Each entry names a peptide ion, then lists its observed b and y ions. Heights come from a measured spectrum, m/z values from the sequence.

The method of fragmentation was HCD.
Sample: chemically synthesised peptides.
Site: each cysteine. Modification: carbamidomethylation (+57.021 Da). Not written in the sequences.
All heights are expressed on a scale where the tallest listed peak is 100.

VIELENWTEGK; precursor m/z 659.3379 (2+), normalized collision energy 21
1) 147.113 / 2 = y_1
2) 204.134 / 12 = y_2
3) 213.160 / 78 = b_2
4) 333.177 / 10 = y_3
5) 342.202 / 38 = b_3
6) 434.225 / 13 = y_4
7) 455.286 / 13 = b_4
8) 553.262 / 19 = y_9^2+
9) 584.329 / 8 = b_5
10) 609.804 / 15 = y_10^2+
11) 620.304 / 7 = y_5
12) 698.372 / 3 = b_6
13) 734.347 / 22 = y_6
14) 863.389 / 34 = y_7
15) 884.451 / 4 = b_7
16) 976.473 / 37 = y_8
17) 985.499 / 3 = b_8
18) 1105.516 / 100 = y_9
19) 1114.542 / 3 = b_9
20) 1218.600 / 3 = y_10

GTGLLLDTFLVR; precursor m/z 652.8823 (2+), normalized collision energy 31
1) 159.076 / 5 = b_2
2) 175.119 / 15 = y_1
3) 216.098 / 6 = b_3
4) 274.187 / 4 = y_2
5) 329.182 / 21 = b_4
6) 387.271 / 5 = y_3
7) 442.266 / 12 = b_5
8) 534.340 / 7 = y_4
9) 555.350 / 2 = b_6
10) 635.388 / 27 = y_5
11) 750.414 / 65 = y_6
12) 863.499 / 100 = y_7
13) 976.583 / 81 = y_8
14) 1146.688 / 10 = y_10

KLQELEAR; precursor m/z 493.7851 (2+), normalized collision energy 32
1) 175.119 / 9 = y_1
2) 242.186 / 8 = b_2
3) 246.156 / 31 = y_2
4) 370.245 / 4 = b_3
5) 373.196 / 2 = y_6^2+
6) 375.199 / 7 = y_3
7) 488.283 / 19 = y_4
8) 499.287 / 2 = b_4
9) 612.372 / 2 = b_5
10) 617.325 / 34 = y_5
11) 741.414 / 5 = b_6
12) 745.384 / 100 = y_6
13) 858.468 / 77 = y_7

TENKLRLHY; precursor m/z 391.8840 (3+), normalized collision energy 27
1) 182.081 / 27 = y_1
2) 231.098 / 17 = b_2
3) 319.140 / 4 = y_2
4) 351.208 / 4 = y_5^2+
5) 371.714 / 2 = b_6^2+
6) 415.256 / 11 = y_6^2+
7) 428.256 / 1 = b_7^2+
8) 472.277 / 100 = y_7^2+
9) 496.785 / 46 = b_8^2+
10) 536.799 / 56 = y_8^2+
11) 588.325 / 4 = y_4
12) 701.409 / 12 = y_5
13) 829.504 / 2 = y_6
14) 855.505 / 2 = b_7

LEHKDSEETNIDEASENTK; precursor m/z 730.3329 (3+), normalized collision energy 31
1) 147.113 / 4 = y_1
2) 243.134 / 8 = b_2
3) 248.160 / 7 = y_2
4) 362.203 / 15 = y_3
5) 380.193 / 9 = b_3
6) 420.198 / 2 = b_7^2+
7) 484.720 / 7 = b_8^2+
8) 491.246 / 8 = y_4
9) 503.738 / 2 = y_9^2+
10) 508.288 / 4 = b_4
11) 535.243 / 15 = b_9^2+
12) 578.278 / 31 = y_5
13) 592.265 / 33 = b_10^2+
14) 623.315 / 4 = b_5
15) 648.807 / 10 = b_11^2+
16) 649.315 / 41 = y_6
17) 706.320 / 9 = b_12^2+
18) 710.347 / 3 = b_6
19) 770.842 / 2 = b_13^2+
20) 778.358 / 34 = y_7
21) 806.360 / 2 = b_14^2+
22) 839.389 / 6 = b_7
23) 893.385 / 100 = y_8
24) 905.403 / 3 = y_16^2+
25) 968.432 / 11 = b_8
26) 973.932 / 4 = y_17^2+
27) 1006.469 / 20 = y_9
28) 1069.480 / 8 = b_9
29) 1120.512 / 9 = y_10
30) 1183.523 / 13 = b_10
31) 1221.559 / 2 = y_11

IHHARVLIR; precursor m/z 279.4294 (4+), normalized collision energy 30
1) 175.119 / 43 = y_1
2) 251.150 / 3 = b_2
3) 288.203 / 16 = y_2
4) 288.856 / 12 = y_7^3+
5) 308.177 / 3 = b_5^2+
6) 328.732 / 4 = y_5^2+
7) 334.542 / 28 = y_8^3+
8) 357.712 / 3 = b_6^2+
9) 364.250 / 43 = y_6^2+
10) 401.287 / 14 = y_3
11) 432.780 / 100 = y_7^2+
12) 500.355 / 14 = y_4

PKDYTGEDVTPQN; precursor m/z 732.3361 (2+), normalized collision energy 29
1) 133.061 / 6 = y_1
2) 226.155 / 5 = b_2
3) 261.119 / 9 = y_2
4) 341.182 / 3 = b_3
5) 358.172 / 100 = y_3
6) 453.696 / 3 = b_8^2+
7) 459.220 / 14 = y_4
8) 504.245 / 5 = b_4
9) 553.754 / 4 = b_10^2+
10) 602.280 / 3 = b_11^2+
11) 605.293 / 5 = b_5
12) 666.309 / 4 = b_12^2+
13) 791.357 / 7 = b_7
14) 906.384 / 8 = b_8
15) 1005.452 / 14 = b_9
16) 1106.500 / 73 = b_10